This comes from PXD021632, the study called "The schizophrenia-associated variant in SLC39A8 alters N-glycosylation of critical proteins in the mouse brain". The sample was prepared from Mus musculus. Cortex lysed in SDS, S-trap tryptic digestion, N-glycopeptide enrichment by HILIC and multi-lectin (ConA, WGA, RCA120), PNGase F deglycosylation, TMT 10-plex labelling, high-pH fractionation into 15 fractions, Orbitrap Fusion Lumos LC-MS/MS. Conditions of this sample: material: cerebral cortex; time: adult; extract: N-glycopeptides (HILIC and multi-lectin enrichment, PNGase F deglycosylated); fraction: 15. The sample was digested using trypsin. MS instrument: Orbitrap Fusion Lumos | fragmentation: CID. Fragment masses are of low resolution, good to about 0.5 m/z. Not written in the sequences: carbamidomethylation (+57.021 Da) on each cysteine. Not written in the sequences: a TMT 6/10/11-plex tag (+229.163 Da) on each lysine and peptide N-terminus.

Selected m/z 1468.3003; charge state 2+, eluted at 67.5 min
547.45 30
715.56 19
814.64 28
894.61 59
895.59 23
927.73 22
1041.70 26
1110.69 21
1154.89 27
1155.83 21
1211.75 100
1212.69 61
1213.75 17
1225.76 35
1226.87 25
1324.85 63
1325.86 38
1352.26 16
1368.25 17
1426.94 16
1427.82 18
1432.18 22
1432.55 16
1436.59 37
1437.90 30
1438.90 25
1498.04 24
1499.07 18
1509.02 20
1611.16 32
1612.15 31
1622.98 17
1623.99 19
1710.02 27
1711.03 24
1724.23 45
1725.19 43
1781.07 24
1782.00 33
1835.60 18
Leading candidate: GLFPAVLNLASNALITTN(+0.98)ATCGEK as its M+1 isotope (prob. 0.80); alternatively GLFPAVLNLASN(+0.98)ALITTN(+0.98)ATCGEK (prob. 0.10)
Either deamidation, or the instrument picked a heavier isotope.
Ion assignments (first sequence): 547.45 b3, 715.56 b5, 814.64 b6, 894.61 y6, 895.59 y6+i, 927.73 b7, 1041.70 b8, 1110.69 y8, 1154.89 b9, 1155.83 b9+i, 1211.75 y9, 1212.69 y9+i, 1225.76 b10, 1226.87 b10+i, 1324.85 y10, 1325.86 y10+i, 1426.94 b12, 1437.90 y11, 1438.90 y11+i, 1498.04 b13, 1499.07 b13+i, 1509.02 y12, 1611.16 b14, 1612.15 b14+i, 1622.98 y13, 1623.99 y13+i, 1710.02 y14, 1711.03 y14+i, 1724.23 b15, 1725.19 b15+i, 1781.07 y15, 1782.00 y15+i